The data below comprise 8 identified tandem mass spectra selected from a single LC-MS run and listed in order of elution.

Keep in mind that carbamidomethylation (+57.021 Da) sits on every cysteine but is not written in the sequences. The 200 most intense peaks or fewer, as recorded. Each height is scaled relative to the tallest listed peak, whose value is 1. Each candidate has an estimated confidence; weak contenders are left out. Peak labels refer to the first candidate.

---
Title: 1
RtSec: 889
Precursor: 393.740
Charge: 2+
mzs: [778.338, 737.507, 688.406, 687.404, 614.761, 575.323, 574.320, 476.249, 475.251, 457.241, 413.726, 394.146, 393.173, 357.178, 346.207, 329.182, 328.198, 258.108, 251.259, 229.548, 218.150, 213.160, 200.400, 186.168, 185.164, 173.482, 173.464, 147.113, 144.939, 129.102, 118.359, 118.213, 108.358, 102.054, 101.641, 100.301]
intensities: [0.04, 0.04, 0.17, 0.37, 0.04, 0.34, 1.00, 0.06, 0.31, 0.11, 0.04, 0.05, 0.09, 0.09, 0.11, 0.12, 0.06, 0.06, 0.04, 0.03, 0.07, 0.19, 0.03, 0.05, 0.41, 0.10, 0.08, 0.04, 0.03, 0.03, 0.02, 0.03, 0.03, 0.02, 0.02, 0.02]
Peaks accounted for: 147.113: y1; 218.150: y2; 346.207: y3; 475.251: y4; 574.320: y5; 687.404: y6; 213.160: b2; 129.102: y1-H2O; 328.198: y3-H2O; 329.182: y3-NH3; 457.241: y4-H2O; 185.164: a2; 258.108: EQ internal; 357.178: VEQ internal; 102.054: imm E; 186.168: a2 iso1; 575.323: y5 iso1; 688.406: y6 iso1
Likeliest peptide: VLVEQAK
Estimated probability: 0.99
Alternative assignments: nothing close

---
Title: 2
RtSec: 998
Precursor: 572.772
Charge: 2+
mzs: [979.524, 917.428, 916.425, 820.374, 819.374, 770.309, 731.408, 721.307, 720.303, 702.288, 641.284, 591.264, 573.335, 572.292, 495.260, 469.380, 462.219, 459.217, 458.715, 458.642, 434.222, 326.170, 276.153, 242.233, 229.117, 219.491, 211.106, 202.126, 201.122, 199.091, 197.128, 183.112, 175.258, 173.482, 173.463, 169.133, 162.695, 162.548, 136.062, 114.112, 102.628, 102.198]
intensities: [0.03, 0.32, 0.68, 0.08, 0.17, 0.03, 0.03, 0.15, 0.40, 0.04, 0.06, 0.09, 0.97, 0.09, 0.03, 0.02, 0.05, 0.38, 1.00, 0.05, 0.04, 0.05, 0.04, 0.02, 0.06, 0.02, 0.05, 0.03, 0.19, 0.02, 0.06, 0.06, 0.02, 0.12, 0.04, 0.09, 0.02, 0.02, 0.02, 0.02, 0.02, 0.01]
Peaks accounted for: 276.153: y2; 462.219: y4; 591.264: y5; 720.303: y6; 819.374: y7; 916.425: y8; 458.715: y8^2; 229.117: b2; 326.170: b3; 702.288: y6-H2O; 211.106: b2-H2O; 201.122: a2; 169.133: VP-CO internal; 197.128: VP internal; 202.126: a2 iso1; 459.217: y8^2 iso1; 721.307: y6 iso1; 820.374: y7 iso1; 917.428: y8 iso1
Likeliest peptide: EVPVEEGEEK
Estimated probability: 0.99
Alternative assignments: nothing close

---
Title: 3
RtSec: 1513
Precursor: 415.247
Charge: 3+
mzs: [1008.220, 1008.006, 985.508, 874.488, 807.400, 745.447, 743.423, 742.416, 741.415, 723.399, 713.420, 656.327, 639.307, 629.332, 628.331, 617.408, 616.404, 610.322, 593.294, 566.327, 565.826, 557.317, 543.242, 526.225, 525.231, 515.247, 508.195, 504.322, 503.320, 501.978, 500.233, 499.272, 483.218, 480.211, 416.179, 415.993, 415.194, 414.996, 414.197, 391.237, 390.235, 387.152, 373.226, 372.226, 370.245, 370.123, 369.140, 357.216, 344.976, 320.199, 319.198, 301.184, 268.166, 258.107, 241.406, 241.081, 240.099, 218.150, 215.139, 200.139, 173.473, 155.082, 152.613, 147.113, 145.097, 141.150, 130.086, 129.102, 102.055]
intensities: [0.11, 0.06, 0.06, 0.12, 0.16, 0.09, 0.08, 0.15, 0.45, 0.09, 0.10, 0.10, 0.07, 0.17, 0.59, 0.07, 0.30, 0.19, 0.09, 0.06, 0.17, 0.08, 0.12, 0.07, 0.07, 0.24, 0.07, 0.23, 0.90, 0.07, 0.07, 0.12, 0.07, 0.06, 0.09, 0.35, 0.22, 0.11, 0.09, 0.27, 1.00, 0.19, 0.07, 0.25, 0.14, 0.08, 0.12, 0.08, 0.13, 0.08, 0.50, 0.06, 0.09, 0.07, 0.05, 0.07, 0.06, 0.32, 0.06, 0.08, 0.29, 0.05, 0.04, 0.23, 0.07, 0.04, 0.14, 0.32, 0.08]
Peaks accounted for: 147.113: y1; 218.150: y2; 319.198: y3; 390.235: y4; 503.320: y5; 616.404: y6; 745.447: y7; 874.488: y8; 565.826: y10^2; 370.245: b3; 628.331: b5; 741.415: b6; 129.102: y1-H2O; 130.086: y1-NH3; 200.139: y2-H2O; 301.184: y3-H2O; 372.226: y4-H2O; 557.317: y10-NH3^2; 610.322: b5-H2O; 723.399: b6-H2O; 713.420: a6; 240.099: QE-H2O internal; 258.107: QE internal; 357.216: LATA internal; 369.140: QEE-H2O internal; 387.152: QEE internal; 500.233: QEEL internal; 515.247: KQEE internal; 102.055: imm E; 320.199: y3 iso1; 373.226: y4-H2O iso1; 391.237: y4 iso1; 504.322: y5 iso1; 566.327: y10^2 iso1; 617.408: y6 iso1; 629.332: b5 iso1; 742.416: b6 iso1; 743.423: b6 iso2
Likeliest peptide: IKQEELLATAK
Estimated probability: 0.99
Alternative assignments: nothing close

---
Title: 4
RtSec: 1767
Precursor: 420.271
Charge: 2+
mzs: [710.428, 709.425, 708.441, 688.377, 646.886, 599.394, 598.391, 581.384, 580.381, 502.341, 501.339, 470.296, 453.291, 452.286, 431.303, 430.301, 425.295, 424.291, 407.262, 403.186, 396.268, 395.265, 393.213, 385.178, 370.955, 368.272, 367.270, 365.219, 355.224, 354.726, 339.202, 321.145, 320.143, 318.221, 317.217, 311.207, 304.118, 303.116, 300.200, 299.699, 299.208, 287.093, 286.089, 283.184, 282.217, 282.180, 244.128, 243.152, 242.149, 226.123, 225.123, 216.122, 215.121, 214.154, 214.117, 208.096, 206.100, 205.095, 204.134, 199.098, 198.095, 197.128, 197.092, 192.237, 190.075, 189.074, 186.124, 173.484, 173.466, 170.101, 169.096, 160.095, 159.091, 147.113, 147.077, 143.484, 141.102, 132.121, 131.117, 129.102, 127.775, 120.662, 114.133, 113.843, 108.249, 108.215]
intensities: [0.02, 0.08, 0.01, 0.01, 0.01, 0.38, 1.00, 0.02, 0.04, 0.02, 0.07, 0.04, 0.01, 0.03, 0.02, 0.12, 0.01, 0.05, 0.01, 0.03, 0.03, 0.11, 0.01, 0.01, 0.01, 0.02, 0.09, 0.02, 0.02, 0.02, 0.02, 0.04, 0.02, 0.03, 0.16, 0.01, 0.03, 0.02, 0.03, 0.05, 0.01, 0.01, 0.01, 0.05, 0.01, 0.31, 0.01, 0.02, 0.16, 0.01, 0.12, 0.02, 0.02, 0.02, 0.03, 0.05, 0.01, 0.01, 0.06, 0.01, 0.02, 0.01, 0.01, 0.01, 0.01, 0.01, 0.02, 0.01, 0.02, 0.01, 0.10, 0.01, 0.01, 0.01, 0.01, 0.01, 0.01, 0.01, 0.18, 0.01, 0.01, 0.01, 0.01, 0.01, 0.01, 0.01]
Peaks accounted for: 147.113: y1; 204.134: y2; 317.217: y3; 430.301: y4; 501.339: y5; 598.391: y6; 299.699: y6^2; 242.149: b2; 339.202: b3; 129.102: y1-H2O; 186.124: y2-H2O; 299.208: y3-H2O; 709.425: y7-NH3; 225.123: b2-NH3; 393.213: b4-NH3; 214.154: a2; 311.207: a3; 141.102: PA-CO internal; 169.096: PA internal; 282.180: PAL internal; 395.265: PALL internal; 452.286: PALLG internal; 170.101: PA internal iso1; 243.152: b2 iso1; 283.184: PAL internal iso1; 300.200: y6^2 iso1; 318.221: y3 iso1; 396.268: PALL internal iso1; 431.303: y4 iso1; 453.291: PALLG internal iso1; 502.341: y5 iso1; 599.394: y6 iso1; 710.428: y7-NH3 iso1
Likeliest peptide: LQPALLGK
Estimated probability: 0.99
Alternative assignments: nothing close

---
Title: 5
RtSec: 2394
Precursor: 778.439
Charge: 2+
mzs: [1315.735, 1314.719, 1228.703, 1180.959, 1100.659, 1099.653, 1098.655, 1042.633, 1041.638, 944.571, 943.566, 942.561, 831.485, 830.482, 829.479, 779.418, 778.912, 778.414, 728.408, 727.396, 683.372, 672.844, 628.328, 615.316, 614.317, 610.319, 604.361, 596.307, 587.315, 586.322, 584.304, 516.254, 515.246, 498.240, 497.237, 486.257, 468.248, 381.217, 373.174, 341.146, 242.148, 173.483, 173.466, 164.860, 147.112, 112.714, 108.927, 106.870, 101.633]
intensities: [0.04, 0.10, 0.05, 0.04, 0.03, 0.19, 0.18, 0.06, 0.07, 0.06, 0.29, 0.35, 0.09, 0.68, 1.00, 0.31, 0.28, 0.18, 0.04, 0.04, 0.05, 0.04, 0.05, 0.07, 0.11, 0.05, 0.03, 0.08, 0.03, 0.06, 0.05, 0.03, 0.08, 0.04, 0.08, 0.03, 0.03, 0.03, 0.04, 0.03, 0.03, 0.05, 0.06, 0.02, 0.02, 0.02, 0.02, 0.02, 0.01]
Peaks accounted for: 147.112: y1; 604.361: y6; 829.479: y9; 942.561: y10; 1041.638: y11; 1098.655: y12; 1314.719: y14; 242.148: b3; 515.246: b6; 614.317: b7; 727.396: b8; 497.237: b6-H2O; 596.307: b7-H2O; 586.322: a7; 373.174: VSEG internal; 498.240: b6-H2O iso1; 516.254: b6 iso1; 615.316: b7 iso1; 830.482: y9 iso1; 831.485: y9 iso2; 943.566: y10 iso1; 944.571: y10 iso2; 1042.633: y11 iso1; 1099.653: y12 iso1; 1100.659: y12 iso2
Likeliest peptide: AAVSEGVLPGAGTSLVK
Estimated probability: 0.90
Alternative assignments: nothing close

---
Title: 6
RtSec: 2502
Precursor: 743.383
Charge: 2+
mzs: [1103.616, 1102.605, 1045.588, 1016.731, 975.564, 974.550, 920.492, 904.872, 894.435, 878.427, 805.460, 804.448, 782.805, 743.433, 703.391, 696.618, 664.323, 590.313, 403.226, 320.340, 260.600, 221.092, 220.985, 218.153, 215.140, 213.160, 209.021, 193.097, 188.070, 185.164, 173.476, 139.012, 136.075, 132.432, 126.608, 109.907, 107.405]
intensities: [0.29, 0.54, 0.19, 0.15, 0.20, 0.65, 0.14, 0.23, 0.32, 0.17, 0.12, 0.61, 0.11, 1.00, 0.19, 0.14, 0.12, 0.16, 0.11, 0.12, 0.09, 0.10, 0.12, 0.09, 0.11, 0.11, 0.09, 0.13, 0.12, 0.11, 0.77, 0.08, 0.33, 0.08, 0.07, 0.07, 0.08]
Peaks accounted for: 590.313: y5; 703.391: y6; 804.448: y7; 974.550: y9; 1045.588: y10; 1102.605: y11; 221.092: b2; 193.097: a2; 215.140: LT internal; 136.075: imm Y; 1103.616: y11 iso1
Likeliest peptide: GYYGAGLTLENTVK
Estimated probability: 0.99
Alternative assignments: nothing close

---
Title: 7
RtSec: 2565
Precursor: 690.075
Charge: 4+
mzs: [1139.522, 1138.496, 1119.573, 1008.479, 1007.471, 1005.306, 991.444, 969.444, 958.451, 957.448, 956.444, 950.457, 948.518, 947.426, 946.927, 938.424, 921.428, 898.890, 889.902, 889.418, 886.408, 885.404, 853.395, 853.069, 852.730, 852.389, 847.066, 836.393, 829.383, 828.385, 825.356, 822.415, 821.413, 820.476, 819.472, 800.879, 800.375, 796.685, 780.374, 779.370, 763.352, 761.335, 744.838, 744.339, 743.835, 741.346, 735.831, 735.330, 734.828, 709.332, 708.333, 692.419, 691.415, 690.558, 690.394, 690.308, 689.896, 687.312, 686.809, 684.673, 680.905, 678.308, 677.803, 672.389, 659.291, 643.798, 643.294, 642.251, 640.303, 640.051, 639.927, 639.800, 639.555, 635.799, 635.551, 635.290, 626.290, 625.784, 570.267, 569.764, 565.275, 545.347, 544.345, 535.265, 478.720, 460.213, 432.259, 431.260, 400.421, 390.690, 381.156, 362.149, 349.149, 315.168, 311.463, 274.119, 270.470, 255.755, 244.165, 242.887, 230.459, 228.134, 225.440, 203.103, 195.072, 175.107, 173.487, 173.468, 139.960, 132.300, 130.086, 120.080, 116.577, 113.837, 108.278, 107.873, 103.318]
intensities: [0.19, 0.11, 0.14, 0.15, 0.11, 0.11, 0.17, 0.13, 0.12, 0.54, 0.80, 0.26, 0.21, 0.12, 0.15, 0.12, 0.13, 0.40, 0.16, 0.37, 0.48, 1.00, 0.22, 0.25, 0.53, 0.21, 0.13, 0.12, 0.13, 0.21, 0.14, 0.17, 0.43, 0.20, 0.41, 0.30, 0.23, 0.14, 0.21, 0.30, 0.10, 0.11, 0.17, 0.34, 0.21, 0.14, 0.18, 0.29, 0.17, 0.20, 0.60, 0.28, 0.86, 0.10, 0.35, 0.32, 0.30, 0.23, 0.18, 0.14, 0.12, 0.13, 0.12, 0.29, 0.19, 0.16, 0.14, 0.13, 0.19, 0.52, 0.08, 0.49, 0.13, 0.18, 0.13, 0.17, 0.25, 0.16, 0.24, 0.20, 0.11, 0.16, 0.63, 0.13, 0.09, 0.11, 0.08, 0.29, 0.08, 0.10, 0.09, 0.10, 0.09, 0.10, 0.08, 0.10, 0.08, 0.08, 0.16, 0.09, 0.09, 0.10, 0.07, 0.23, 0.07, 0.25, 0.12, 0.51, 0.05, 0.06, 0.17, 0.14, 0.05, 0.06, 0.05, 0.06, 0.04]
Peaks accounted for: 244.165: y2; 741.346: y7; 828.385: y8; 885.404: y9; 956.444: y10; 478.720: y10^2; 535.265: y11^2; 635.799: y13^2; 852.389: y25^3; 203.103: b2; 744.339: b14^2; 130.086: y1-NH3; 938.424: y10-H2O; 735.330: b14-H2O^2; 175.107: a2; 315.168: SNL internal; 349.149: FSN internal; 120.080: imm F; 735.831: b14-H2O^2 iso1; 744.838: b14^2 iso1; 829.383: y8 iso1; 852.730: y25^3 iso1; 853.069: y25^3 iso2; 886.408: y9 iso1; 957.448: y10 iso1; 958.451: y10 iso2
Likeliest peptide: TTPATSAHVDPDFFSNLAGSGSHSEPK
Estimated probability: 0.90
Alternative assignments: nothing close

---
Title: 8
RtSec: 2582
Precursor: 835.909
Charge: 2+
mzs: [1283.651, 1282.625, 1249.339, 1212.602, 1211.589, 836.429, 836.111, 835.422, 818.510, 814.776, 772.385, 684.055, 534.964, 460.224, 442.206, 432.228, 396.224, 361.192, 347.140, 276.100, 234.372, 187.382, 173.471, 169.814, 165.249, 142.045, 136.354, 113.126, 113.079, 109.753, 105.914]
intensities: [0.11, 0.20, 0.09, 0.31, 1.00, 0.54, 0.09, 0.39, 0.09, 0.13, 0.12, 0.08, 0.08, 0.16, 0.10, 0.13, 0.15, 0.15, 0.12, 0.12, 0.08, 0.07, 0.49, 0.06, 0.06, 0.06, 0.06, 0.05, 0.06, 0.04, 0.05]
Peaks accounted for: 772.385: y6; 1211.589: y10; 1282.625: y11; 276.100: b3; 460.224: b5; 396.224: b5-CH4SO; 442.206: b5-H2O; 835.422: b9-CH4SO; 432.228: a5; 1212.602: y10 iso1
Likeliest peptide: AGM[+15.9949]IAPDQVTFDYVK
Estimated probability: 0.90
Alternative assignments: nothing close

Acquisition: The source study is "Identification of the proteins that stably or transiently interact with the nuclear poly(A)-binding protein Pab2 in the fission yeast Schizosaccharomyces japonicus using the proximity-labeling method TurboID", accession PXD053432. Sample: Schizosaccharomyces japonicus. The study asks which proteins stably or transiently associate with the nuclear poly(A)-binding protein Pab2 in fission yeast Schizosaccharomyces japonicus, as part of work on Pab2's role in centromeric heterochromatin. Biotinylated proteins from a strain expressing Pab2-TurboID were compared with those from the untagged parental strain. Digestion enzyme: trypsin. Mass spectrometer: Orbitrap Fusion. Fragmentation method: HCD.